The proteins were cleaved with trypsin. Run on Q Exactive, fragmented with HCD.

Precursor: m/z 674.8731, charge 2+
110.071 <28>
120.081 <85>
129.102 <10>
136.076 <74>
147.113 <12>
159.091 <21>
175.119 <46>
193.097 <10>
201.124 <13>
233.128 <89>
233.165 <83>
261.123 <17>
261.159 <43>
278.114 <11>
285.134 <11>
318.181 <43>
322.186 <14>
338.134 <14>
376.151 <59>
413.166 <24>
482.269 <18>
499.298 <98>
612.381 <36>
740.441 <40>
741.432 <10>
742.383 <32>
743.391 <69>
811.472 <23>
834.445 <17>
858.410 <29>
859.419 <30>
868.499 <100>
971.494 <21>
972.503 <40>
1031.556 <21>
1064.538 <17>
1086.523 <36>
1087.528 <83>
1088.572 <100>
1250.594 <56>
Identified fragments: {"imm F": 120.08, "imm Y": 136.08, "y(1)": 175.12, "a(2)": 233.17, "b(2)": 261.16, "int GYG": 278.11, "b(3)": 318.18, "y(5)-NH3": 482.27, "y(5)": 499.30, "y(6)": 612.38, "y(7)": 740.44, "y(8)": 811.47, "y(9)": 868.50, "y(10)": 1031.56}
Candidate sequences:
1. LFGYGAQLPGAVR | firm
Modified residues: none | Calculated monoisotopic mass: 1347.7299 Da | Mass error: +1.3 ppm | Bonds covered: 8 of 12 | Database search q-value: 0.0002 | Measured neutral mass: 1347.732 Da